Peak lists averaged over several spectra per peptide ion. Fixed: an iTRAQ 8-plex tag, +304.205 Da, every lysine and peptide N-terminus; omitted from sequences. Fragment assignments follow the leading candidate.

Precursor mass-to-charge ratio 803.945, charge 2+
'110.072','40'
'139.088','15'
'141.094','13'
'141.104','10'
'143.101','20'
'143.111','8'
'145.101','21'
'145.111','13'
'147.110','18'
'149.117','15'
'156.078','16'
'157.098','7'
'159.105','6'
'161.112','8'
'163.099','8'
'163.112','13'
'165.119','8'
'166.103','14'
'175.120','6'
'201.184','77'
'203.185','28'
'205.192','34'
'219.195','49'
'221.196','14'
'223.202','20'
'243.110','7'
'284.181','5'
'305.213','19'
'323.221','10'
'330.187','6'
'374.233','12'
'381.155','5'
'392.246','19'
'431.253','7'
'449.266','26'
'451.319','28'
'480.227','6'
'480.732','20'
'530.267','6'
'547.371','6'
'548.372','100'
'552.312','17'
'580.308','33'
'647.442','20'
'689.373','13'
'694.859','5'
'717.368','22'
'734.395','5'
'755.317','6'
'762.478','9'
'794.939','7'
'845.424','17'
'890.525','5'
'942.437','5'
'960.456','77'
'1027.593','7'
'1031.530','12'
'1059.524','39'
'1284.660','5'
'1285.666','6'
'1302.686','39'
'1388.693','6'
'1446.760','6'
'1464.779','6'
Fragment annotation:
y2 548.372
b6 960.456
immonium H 110.072
b7 1059.524
b3 580.308
y1 451.319
b2 449.266
b4 717.368
y3 647.442
b6 2+ 480.732
b1 392.246
whole tag 305.213
b5 845.424
a3 552.312
a4 689.373
a7 1031.530
b2-H2O 431.253
y6 1027.593
prec-H2O 2+ 794.939
int HQDV 480.227
b7 2+ 530.267
b6-H2O 942.437
int HQD 381.155
y5 890.525
Putative peptide: SGMHQDVPK
Confidence in the match: firm
Mods: only the fixed ones; Formula: C55[13C]14H115N19[15N]2O20S; Calculated monoisotopic mass: 1605.8758 Da; Share of listed intensity explained: 49%; Bonds covered: 8 of 8; Taxon: Escherichia coli

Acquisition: Material from Escherichia coli was analysed. Method used for fragmentation: HCD.